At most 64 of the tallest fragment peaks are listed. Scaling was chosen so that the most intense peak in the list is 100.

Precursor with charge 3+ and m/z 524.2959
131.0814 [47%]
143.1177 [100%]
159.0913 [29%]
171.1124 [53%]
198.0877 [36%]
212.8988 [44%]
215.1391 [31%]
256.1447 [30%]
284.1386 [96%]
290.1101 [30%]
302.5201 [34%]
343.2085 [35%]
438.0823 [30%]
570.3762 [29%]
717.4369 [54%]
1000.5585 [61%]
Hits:
* ASGLELPWFVKPAR	good, 90%
Monoisotopic mass: 1569.8667 Da; Explained intensity: 39%; Bonds covered: 4 of 13; Residues whose order the peaks leave open: A1-L6, P7-W8, V10-K11, P12-R14
Annotated peaks: 131.0814 a2, 159.0913 imm. W, 198.0877 b3-H2O, 343.2085 y3, 570.3762 y5, 717.4369 y6, 1000.5585 y8

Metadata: Source species: Microbacterium sp. LEw-1055. Experimental condition: strain: Viu22. Protease used: trypsin. Mass spectrometer: Q Exactive HF.